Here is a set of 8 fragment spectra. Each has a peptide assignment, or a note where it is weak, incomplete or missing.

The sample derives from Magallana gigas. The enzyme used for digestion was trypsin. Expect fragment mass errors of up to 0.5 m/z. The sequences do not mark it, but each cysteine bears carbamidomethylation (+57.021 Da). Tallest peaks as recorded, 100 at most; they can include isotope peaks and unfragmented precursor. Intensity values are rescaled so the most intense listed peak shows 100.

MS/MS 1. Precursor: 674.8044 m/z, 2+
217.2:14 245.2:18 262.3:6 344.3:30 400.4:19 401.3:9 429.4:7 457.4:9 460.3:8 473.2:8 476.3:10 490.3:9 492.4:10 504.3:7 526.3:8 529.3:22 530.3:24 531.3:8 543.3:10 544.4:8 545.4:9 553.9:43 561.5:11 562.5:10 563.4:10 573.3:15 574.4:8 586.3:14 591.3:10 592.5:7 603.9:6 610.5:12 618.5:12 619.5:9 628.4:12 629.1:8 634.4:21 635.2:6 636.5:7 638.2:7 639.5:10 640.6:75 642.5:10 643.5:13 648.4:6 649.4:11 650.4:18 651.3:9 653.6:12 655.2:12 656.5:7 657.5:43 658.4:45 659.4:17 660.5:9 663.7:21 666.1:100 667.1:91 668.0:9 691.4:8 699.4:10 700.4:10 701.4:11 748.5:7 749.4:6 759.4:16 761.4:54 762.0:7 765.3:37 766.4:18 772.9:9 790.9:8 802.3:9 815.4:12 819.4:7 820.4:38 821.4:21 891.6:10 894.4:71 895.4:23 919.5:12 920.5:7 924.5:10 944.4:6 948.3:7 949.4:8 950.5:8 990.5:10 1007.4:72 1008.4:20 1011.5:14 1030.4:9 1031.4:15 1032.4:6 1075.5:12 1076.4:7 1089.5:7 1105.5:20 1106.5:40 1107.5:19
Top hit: no confident match

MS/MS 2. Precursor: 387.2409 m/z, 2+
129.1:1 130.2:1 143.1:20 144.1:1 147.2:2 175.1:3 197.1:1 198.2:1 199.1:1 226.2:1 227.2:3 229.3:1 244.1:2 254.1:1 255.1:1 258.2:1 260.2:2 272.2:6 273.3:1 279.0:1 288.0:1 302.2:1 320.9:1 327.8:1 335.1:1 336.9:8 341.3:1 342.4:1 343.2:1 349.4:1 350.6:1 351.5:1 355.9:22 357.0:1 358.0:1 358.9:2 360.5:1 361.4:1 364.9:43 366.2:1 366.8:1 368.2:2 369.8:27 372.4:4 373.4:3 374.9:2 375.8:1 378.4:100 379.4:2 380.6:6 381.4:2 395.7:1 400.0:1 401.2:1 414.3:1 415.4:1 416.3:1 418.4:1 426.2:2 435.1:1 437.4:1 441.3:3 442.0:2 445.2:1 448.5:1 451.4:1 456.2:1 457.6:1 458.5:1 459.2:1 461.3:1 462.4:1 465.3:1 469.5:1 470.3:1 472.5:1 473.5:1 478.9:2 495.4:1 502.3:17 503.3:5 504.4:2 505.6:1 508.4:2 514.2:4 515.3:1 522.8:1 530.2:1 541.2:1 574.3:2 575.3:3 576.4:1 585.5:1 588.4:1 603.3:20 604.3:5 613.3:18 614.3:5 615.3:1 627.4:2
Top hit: VATELLK 45%; IGTIELK 10%; GTLEILK 10%; something else 35%
Peak assignments under the best match: {"143.1": "a(2)+", "147.2": "y(1)+", "244.1": "a(3)+", "272.2": "b(3)+", "378.4": "p-H2O++", "502.3": "y(4)+", "503.3": "y(4)+ isotope", "514.2": "b(5)+", "515.3": "b(5)+ isotope", "603.3": "y(5)+", "604.3": "y(5)+ isotope"}

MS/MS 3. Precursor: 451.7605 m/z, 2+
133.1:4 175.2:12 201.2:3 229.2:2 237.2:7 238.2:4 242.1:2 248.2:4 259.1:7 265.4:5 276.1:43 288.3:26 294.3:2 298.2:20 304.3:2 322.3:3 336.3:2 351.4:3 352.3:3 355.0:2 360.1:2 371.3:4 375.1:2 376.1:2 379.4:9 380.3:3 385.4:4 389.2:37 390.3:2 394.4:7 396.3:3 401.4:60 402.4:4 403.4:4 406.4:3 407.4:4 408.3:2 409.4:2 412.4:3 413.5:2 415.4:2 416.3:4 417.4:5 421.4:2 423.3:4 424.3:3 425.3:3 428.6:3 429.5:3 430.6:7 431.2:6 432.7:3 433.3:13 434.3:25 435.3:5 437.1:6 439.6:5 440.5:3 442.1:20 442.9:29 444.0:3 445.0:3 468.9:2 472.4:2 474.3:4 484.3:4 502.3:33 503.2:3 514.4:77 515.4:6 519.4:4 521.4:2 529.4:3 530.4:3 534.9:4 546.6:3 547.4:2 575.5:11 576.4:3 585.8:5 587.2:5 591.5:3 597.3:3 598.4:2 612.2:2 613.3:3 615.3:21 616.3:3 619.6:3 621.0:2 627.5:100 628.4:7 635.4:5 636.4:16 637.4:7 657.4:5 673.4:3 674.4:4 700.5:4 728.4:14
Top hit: DCLLLIR 95%
PTMs: only the fixed ones
Backbone bonds with an ion: 5 of 6
Peak assignments: {"175.2": "y(1)+", "276.1": "b(2)+", "288.3": "y(2)+", "371.3": "b(3)-H2O+", "389.2": "b(3)+", "390.3": "b(3)+ isotope", "401.4": "y(3)+", "402.4": "y(3)+ isotope", "442.9": "p-H2O++", "484.3": "b(4)-H2O+", "502.3": "b(4)+", "503.2": "b(4)+ isotope", "514.4": "y(4)+", "515.4": "y(4)+ isotope", "597.3": "b(5)-H2O+", "615.3": "b(5)+", "616.3": "b(5)+ isotope", "627.5": "y(5)+", "628.4": "y(5)+ isotope", "728.4": "b(6)+"}

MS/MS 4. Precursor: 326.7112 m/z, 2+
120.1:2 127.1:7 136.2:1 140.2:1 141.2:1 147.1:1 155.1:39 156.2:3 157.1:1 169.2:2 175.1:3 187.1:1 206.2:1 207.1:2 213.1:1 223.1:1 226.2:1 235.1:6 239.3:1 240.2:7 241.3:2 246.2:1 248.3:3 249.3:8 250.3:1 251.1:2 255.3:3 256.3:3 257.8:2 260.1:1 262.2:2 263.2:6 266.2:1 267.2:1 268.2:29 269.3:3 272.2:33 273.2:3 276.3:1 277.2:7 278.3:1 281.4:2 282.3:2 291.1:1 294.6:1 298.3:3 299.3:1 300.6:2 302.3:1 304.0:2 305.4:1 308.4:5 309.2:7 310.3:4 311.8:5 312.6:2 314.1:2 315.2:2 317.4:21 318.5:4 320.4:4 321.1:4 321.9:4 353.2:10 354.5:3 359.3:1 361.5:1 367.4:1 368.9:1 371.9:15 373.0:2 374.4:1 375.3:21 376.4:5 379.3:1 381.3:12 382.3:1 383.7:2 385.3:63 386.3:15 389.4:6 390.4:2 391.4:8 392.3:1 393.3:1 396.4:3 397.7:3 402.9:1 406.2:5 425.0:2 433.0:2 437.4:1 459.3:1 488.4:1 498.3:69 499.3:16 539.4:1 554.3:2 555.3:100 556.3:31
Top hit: unassigned

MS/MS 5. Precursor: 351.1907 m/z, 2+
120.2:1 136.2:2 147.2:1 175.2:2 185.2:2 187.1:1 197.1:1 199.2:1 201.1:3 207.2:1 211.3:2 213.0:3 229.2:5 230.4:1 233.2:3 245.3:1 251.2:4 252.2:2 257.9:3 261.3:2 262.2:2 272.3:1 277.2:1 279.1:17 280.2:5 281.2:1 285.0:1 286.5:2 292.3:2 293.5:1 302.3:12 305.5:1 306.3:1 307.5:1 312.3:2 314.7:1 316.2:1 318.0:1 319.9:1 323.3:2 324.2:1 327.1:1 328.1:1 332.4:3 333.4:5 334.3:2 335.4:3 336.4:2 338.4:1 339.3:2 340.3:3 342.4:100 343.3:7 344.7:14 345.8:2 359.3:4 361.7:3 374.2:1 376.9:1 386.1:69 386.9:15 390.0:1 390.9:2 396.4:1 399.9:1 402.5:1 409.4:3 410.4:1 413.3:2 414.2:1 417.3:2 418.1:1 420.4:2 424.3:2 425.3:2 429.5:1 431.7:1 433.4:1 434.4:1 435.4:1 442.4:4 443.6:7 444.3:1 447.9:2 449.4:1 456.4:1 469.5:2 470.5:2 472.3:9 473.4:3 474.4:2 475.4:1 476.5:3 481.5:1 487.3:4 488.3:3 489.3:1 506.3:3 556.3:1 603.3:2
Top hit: unassigned

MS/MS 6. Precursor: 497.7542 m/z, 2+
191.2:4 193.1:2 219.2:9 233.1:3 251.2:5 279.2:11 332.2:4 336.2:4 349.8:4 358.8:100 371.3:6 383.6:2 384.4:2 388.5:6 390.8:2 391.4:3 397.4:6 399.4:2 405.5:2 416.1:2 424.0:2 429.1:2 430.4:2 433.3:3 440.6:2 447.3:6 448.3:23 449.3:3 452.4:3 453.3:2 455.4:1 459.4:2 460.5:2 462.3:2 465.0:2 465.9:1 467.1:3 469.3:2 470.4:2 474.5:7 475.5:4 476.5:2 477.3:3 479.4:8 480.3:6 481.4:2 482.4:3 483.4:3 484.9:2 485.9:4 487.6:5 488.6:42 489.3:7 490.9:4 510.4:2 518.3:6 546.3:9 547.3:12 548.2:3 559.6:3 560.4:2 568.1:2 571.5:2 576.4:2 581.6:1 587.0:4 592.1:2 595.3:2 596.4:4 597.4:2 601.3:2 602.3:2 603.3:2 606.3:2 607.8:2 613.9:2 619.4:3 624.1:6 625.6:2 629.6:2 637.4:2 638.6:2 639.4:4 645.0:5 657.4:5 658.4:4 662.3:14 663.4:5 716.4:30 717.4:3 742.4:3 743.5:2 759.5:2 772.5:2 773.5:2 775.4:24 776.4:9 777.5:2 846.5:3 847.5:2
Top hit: YDPTFPVR 65%; FALDVGSER with an M+1 precursor 10%; something else 25%
Peak assignments under the best match: {"251.2": "a(2)+", "279.2": "b(2)+", "358.8": "y(6)++", "371.3": "y(3)+", "477.3": "b(4)+", "488.6": "p-H2O++", "518.3": "y(4)+", "601.3": "y(5)-H2O+", "619.4": "y(5)+", "716.4": "y(6)+", "717.4": "y(6)+ isotope"}

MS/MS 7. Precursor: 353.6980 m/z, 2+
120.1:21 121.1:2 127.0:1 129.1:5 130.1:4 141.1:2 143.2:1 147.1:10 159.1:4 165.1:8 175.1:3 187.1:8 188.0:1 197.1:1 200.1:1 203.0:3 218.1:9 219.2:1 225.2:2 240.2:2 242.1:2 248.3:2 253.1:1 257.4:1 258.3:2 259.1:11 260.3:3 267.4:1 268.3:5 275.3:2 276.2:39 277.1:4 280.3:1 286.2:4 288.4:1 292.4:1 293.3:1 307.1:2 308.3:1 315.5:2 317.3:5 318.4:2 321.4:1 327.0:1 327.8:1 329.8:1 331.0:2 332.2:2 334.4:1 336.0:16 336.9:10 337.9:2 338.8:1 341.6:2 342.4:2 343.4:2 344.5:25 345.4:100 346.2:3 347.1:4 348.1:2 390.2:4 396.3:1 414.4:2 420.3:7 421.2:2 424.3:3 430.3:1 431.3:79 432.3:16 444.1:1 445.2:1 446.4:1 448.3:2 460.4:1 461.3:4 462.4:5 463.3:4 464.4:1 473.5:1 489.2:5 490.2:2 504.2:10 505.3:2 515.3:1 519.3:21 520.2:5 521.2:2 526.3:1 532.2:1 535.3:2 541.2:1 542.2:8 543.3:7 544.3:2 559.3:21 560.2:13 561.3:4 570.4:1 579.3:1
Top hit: no confident match

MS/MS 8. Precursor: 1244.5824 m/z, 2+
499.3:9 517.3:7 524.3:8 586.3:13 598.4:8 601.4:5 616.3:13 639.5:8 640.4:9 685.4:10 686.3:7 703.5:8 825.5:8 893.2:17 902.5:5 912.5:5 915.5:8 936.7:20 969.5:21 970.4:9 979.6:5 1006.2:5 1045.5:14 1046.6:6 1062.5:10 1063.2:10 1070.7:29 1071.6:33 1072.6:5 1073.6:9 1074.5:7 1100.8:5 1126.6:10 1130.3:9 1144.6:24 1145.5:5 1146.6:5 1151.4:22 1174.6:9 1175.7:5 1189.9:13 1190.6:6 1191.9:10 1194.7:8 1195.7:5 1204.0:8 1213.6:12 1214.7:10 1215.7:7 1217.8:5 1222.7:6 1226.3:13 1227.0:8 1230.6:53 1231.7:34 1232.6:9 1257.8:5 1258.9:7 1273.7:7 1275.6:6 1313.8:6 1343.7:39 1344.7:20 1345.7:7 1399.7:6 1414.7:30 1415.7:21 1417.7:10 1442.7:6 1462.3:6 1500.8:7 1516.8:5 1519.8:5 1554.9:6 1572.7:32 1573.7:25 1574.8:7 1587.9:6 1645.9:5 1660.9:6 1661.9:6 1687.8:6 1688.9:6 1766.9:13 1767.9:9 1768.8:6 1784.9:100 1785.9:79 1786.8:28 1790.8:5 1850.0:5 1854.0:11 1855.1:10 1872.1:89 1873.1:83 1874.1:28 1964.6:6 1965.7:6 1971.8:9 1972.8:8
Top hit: VSCLGVSPDGTALCTGSWDYTLK with an M+1 precursor 90%
PTMs: only the fixed ones
Backbone bonds with an ion: 16 of 22
Peak assignments: {"499.3": "b(5)-H2O+", "517.3": "b(5)+", "524.3": "y(4)+", "598.4": "b(6)-H2O+", "616.3": "b(6)+", "639.5": "y(5)+", "685.4": "b(7)-H2O+", "703.5": "b(7)+", "825.5": "y(6)+", "893.2": "y(16)++", "912.5": "y(7)+", "915.5": "b(9)+", "936.7": "y(17)++", "969.5": "y(8)+", "970.4": "y(8)+ isotope", "1045.5": "a(11)+", "1070.7": "y(9)+", "1073.6": "b(11)+", "1074.5": "b(11)+ isotope", "1126.6": "b(12)-H2O+", "1144.6": "b(12)+", "1145.5": "b(12)+ isotope", "1151.4": "y(21)++", "1194.7": "y(22)++", "1213.6": "y(10)-NH3+", "1214.7": "y(10)-NH3+ isotope", "1230.6": "y(10)+", "1231.7": "y(10)+ isotope", "1343.7": "y(11)+", "1344.7": "y(11)+ isotope", "1399.7": "b(14)-H2O+", "1414.7": "y(12)+", "1415.7": "y(12)+ isotope", "1417.7": "b(14)+", "1500.8": "b(15)-H2O+", "1554.9": "y(14)-H2O+", "1572.7": "y(14)+", "1573.7": "y(14)+ isotope", "1687.8": "y(15)+", "1688.9": "y(15)+ isotope", "1766.9": "y(16)-H2O+", "1767.9": "y(16)-H2O+ isotope", "1784.9": "y(16)+", "1785.9": "y(16)+ isotope", "1872.1": "y(17)+", "1873.1": "y(17)+ isotope"}